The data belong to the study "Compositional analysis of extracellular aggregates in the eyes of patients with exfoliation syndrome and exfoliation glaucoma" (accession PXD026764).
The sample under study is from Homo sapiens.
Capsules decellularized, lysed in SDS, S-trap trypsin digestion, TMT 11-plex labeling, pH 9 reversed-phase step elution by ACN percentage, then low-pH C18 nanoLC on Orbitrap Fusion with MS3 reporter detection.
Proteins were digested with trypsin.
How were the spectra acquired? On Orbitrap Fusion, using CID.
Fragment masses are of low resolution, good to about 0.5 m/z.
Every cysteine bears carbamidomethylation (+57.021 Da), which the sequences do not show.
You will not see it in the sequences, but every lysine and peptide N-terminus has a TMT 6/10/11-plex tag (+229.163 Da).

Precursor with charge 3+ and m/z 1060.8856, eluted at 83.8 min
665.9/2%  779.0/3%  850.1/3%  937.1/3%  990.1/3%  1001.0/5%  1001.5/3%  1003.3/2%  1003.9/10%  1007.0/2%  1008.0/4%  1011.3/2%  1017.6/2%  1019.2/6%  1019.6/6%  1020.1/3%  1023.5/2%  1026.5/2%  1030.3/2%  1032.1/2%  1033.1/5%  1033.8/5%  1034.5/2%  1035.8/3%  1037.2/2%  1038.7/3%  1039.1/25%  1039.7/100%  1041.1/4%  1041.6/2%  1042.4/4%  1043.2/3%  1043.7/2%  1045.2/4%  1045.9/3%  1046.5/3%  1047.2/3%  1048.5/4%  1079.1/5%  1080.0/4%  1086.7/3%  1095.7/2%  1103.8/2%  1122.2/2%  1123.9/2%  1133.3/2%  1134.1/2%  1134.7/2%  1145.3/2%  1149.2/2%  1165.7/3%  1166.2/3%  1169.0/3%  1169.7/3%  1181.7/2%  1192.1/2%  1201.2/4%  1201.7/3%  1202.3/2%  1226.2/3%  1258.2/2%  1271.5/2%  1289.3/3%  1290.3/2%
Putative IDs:
#1 SYWLASAAPLPM(ox)MPLSEEAIRPYVSR (prob. 50%)
#2 SYWLASAAPLPMM(ox)PLSEEAIRPYVSR (prob. 40%)
The doubt is over which residue is modified.
From protein: Collagen alpha-4(IV) chain (COL4A4, P53420); Location: 1540-1565
Fragment matches for the first candidate: b4 = 779.0, b5 = 850.1